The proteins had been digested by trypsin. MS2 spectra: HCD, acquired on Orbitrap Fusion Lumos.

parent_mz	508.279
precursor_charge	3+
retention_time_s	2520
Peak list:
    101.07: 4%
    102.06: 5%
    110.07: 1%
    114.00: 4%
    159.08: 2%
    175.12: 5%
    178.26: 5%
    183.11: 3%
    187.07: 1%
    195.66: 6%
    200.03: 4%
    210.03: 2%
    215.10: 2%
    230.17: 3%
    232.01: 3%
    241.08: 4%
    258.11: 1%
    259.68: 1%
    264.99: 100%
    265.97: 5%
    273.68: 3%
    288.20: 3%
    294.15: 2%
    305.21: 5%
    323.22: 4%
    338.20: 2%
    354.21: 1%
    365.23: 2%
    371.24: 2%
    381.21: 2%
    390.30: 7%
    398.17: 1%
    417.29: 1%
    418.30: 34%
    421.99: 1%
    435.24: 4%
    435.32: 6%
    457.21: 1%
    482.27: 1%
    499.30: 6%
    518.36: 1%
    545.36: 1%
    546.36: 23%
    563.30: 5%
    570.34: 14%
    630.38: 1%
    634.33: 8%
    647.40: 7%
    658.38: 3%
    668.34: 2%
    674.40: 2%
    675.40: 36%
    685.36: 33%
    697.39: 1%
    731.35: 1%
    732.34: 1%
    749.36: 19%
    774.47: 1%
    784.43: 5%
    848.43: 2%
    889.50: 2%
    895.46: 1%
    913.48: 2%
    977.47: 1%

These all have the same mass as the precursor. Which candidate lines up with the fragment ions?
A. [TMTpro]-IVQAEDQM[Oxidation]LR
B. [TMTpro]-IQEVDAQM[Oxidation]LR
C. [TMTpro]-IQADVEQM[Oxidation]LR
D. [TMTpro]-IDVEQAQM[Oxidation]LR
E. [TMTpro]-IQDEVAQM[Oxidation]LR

Candidate B: [TMTpro]-IQEVDAQM[Oxidation]LR. For the b and y ions, the match counts are 5 for A, 13 for B, 7 for C, 7 for D and 9 for E.

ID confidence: firm, 99%
Interpreted peaks: immonium Q = 101.07; immonium E = 102.06; y(1) = 175.12; y(2) = 288.20; cleaved tag = 305.21; y(3)-CH4SO = 371.24; a(1) = 390.30; b(1) = 418.30; y(3) = 435.24; y(4)-CH4SO = 499.30; a(2) = 518.36; b(2) = 546.36; y(4) = 563.30; y(5)-CH4SO = 570.34; y(5) = 634.33; a(3) = 647.40; b(3)-NH3 = 658.38; b(3) = 675.40; y(6)-CH4SO = 685.36; y(6)-H2O = 731.35; y(6)-NH3 = 732.34; y(6) = 749.36; b(4) = 774.47; y(7)-CH4SO = 784.43; y(7) = 848.43; b(5) = 889.50; y(8)-CH4SO = 913.48; y(8) = 977.47